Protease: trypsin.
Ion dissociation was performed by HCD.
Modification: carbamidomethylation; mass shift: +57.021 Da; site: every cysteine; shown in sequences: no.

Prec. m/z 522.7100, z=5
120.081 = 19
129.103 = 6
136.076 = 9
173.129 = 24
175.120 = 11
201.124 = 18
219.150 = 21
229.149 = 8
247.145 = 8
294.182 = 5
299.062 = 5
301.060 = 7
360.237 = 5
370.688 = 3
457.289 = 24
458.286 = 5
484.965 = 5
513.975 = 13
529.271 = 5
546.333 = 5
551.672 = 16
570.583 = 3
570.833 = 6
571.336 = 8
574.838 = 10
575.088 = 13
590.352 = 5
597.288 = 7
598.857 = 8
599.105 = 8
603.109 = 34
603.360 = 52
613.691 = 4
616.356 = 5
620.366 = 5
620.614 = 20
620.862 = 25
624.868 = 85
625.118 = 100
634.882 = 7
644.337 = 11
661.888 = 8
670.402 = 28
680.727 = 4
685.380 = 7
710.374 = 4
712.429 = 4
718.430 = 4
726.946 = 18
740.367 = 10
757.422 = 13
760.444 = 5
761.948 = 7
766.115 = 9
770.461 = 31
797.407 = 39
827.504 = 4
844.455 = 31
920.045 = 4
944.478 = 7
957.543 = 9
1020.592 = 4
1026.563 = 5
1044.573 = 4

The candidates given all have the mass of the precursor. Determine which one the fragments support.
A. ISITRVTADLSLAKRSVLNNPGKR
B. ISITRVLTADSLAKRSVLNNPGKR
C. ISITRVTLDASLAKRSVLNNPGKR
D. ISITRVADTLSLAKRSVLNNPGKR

Answer: A, ISITRVTADLSLAKRSVLNNPGKR. Number of matched b and y ions: 20 for A, 16 for B, 18 for C and 18 for D.

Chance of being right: 0.90
Peak identities: {"y1+ +R": 175.120, "y3+ +GK": 360.237, "y4+ +P": 457.289, "y4++": 229.149, "y5+ +N": 571.336, "y6+ +N": 685.380, "y10++": 570.833, "y11++ +K": 634.882, "y12++ +A": 670.402, "y13++ +L": 726.946, "y13+++": 484.965, "y14++ +S": 770.461, "y14+++": 513.975, "y15+++ +L": 551.672, "y17++ +AD": 920.045, "y17+++": 613.691, "y21+++": 766.115, "b2+ +IS": 201.124, "b9+": 957.543, "b20+++": 718.430, "y12-NH3++": 661.888, "y14-NH3++": 761.948, "a2+": 173.129}